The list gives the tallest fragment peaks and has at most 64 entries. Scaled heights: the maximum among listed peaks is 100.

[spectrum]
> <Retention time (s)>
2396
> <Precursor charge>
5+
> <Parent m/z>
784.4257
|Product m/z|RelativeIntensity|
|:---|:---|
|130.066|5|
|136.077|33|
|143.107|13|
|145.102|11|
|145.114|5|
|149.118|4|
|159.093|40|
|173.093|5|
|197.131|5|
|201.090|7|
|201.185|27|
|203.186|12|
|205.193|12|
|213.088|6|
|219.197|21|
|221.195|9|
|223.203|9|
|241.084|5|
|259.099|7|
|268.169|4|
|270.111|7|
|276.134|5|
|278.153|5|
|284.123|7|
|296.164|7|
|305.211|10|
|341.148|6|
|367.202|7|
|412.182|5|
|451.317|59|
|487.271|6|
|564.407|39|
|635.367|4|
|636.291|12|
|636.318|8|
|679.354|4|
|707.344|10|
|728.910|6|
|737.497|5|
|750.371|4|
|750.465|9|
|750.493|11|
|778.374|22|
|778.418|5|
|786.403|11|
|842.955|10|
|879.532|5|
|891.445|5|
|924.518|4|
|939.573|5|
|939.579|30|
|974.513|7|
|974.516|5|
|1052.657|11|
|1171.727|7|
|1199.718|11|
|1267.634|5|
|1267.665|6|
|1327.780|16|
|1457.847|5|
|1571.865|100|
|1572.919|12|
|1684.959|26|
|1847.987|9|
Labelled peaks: 451.317 (y1 +K(+304.21)) | 564.407 (y2 +L) | 750.493 (y3 +W) | 879.532 (y4 +E) | 939.573 (b3 +(+304.21)-K(+304.21)SD) | 1052.657 (b4 +L) | 1199.718 (b5 +F) | 1327.780 (b6 +Q) | 728.910 (b7++ +E) | 1571.865 (b8 +D) | 1684.959 (b9 +L) | 842.955 (b9++) | 1847.987 (b10 +Y) | 924.518 (b10++) | 1171.727 (a5) | 173.093 (internal-TA) | 213.088 (internal-PD) | 276.134 (internal-FQ) | 284.123 (internal-PDA) | 341.148 (internal-AGPD) | 136.077 (imm Y) | 159.093 (imm W) | 305.211 (cleaved tag)
Putative peptide: (+304.21)-K(+304.21)SDLFQEDLYPPTAGPDAALTAEEWLK(+304.21), probable, 90%
Modified residues: an iTRAQ 8-plex tag on the N-terminus, an iTRAQ 8-plex tag on K1 and an iTRAQ 8-plex tag on K27; Molecular formula: C158[13C]21H277N40[15N]3O54; Calculated mass: 3917.0867 Da; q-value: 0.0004; Neutral mass: 3917.092 Da

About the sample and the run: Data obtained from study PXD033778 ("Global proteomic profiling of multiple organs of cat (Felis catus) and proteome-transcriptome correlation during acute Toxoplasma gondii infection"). organism=Felis catus. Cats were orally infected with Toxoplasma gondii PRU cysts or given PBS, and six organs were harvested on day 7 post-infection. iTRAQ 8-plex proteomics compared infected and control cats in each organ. Experimental condition: time: 7 days post-infection. Proteolysis was carried out with trypsin. Run on TripleTOF 5600.